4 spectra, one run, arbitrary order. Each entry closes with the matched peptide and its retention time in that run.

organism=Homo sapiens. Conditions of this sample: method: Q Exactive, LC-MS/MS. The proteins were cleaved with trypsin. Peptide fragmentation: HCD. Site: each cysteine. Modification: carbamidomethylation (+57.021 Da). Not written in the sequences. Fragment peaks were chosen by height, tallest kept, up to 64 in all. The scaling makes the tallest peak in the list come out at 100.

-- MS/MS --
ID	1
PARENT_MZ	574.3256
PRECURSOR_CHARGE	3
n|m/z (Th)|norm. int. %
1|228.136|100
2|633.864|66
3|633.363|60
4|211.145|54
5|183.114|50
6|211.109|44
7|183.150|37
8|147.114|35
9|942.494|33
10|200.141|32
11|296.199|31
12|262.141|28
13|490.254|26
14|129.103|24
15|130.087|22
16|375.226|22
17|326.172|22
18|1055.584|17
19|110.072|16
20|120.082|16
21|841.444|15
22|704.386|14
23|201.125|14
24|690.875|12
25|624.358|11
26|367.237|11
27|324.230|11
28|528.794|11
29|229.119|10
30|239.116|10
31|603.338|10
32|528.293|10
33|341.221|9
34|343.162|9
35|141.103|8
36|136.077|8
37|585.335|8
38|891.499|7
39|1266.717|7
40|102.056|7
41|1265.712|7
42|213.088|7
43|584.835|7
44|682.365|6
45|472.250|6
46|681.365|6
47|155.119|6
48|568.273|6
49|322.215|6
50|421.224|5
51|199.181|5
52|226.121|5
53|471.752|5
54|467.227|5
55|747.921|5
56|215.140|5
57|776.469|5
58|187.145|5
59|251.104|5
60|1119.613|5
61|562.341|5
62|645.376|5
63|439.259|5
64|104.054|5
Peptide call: LNLDPLITHTLN[Deamidated]LDK
Est. probability: 0.99
Peak assignments: b2 = 228.14 | y11(2+) 13C = 633.86 | y11(2+) = 633.36 | internal-PL = 211.15 | b2-17 = 211.11 | internal-PL-28 = 183.15 | y1 = 147.11 | y8 = 942.49 | a2 = 200.14 | y2 = 262.14 | y4 = 490.25 | y1-18 = 129.10 | y1-17 = 130.09 | y3 = 375.23 | internal-LDP = 326.17 | y9 = 1055.58 | immonium H = 110.07 | y7 = 841.44 | y6 = 704.39 | internal-LD-28 = 201.13 | y12(2+) = 690.88 | y11-18(2+) = 624.36 | internal-PLI = 324.23 | y9(2+) 13C = 528.79 | internal-LD = 229.12 | internal-TH = 239.12 | y5 = 603.34 | y9(2+) = 528.29 | b3 = 341.22 | internal-NLD = 343.16 | y10(2+) 13C = 585.34 | y11 13C = 1266.72 | y11 = 1265.71 | internal-DP = 213.09 | y10(2+) = 584.84 | y12-17(2+) = 682.37 | y8(2+) 13C = 472.25 | y7(2+) = 421.22 | y8(2+) = 471.75 | internal-HTLN[Deamidated] = 467.23 | internal-IT = 215.14 | internal-IT-28 = 187.15 | internal-PLITH = 562.34 | internal-LDPL = 439.26
RT: 161.3 min

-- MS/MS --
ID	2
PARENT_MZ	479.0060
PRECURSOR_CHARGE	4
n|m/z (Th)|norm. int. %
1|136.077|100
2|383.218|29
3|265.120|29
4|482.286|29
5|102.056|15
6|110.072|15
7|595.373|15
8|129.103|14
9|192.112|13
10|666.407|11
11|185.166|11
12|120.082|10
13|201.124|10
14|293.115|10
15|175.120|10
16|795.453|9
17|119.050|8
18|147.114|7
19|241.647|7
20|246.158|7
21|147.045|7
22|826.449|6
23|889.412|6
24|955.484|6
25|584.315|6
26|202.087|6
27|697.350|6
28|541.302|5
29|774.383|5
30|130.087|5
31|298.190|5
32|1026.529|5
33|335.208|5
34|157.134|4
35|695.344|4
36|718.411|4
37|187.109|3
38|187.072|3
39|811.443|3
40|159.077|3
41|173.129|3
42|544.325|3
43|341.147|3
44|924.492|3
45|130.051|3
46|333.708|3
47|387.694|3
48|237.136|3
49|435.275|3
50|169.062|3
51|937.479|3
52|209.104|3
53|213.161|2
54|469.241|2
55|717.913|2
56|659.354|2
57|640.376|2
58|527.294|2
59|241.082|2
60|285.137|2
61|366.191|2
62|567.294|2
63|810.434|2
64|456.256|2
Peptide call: YEGEIRQLEEALVHAR
Est. probability: 0.99
Peak assignments: immonium Y = 136.08 | y3 = 383.22 | a2 = 265.12 | y4 = 482.29 | immonium E = 102.06 | immonium H = 110.07 | y5 = 595.37 | y3(2+) = 192.11 | y6 = 666.41 | internal-LV-28 = 185.17 | b2 = 293.12 | y1 = 175.12 | y7 = 795.45 | y4(2+) = 241.65 | y2 = 246.16 | y5(2+) = 298.19 | y12(2+) 13C = 718.41 | internal-EG = 187.07 | internal-EG-28 = 159.08 | y8 = 924.49 | y6(2+) = 333.71 | internal-VH = 237.14 | internal-EG-18 = 169.06 | internal-HA = 209.10 | internal-LV = 213.16 | y12(2+) = 717.91 | internal-EIRQ = 527.29 | y3-17 = 366.19 | internal-GEIR = 456.26
RT: 134.5 min

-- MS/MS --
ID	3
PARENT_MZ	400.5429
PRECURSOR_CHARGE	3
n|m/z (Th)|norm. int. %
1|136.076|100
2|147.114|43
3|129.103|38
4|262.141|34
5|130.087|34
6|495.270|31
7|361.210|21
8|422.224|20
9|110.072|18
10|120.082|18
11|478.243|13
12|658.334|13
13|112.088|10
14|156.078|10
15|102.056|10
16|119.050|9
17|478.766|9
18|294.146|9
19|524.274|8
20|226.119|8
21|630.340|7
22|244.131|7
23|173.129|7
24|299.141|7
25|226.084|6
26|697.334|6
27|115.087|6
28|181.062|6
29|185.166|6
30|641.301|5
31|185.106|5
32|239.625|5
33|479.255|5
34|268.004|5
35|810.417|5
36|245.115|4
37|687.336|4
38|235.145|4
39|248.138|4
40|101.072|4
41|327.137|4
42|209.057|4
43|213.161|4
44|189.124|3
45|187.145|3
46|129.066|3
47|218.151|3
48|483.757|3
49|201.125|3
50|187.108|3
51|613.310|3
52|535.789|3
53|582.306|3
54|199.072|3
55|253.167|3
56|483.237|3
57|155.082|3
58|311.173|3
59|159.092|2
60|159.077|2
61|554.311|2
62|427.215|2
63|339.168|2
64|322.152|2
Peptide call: ENLRYYVDK
Est. probability: 0.99
Peak assignments: immonium Y = 136.08 | y1 = 147.11 | y1-18 = 129.10 | y2 = 262.14 | y1-17 = 130.09 | b4-18 = 495.27 | y3 = 361.21 | y6(2+) = 422.22 | b5-18 = 658.33 | immonium R-17 = 112.09 | a1 = 102.06 | y7(2+) = 478.77 | y4 = 524.27 | y2-18 = 244.13 | internal-YY-28 = 299.14 | b2-18 = 226.08 | y2-17 = 245.12 | y5 = 687.34 | b4-18(2+) = 248.14 | internal-YY = 327.14 | y8(2+) = 535.79 | internal-RYYV = 582.31 | internal-RYY = 483.24 | b3-18 = 339.17
RT: 55.0 min

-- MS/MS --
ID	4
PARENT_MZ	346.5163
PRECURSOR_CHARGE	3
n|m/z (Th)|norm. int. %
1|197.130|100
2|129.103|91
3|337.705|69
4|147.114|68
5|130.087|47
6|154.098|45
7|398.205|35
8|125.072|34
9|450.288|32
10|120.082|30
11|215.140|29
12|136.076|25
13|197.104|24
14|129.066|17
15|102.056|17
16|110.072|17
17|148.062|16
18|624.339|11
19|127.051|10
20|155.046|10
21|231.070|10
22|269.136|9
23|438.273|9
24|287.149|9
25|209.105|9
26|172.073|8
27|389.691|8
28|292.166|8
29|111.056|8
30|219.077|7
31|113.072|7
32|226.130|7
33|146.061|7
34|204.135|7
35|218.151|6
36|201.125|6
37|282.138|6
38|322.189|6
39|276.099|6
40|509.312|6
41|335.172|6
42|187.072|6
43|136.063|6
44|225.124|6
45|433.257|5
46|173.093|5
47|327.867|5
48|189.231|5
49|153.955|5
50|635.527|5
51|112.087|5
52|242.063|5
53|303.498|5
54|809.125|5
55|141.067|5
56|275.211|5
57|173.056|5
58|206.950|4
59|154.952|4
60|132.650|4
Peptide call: ELGNDAYKK
Est. probability: 0.99
Peak assignments: y1-18 = 129.10 | y1 = 147.11 | y1-17 = 130.09 | y7(2+) = 398.21 | a2 = 215.14 | immonium Y = 136.08 | a1 = 102.06 | y5 = 624.34 | y3 = 438.27 | y7-17(2+) = 389.69 | y4 = 509.31 | b2-18 = 225.12 | y2 = 275.21
RT: 20.3 min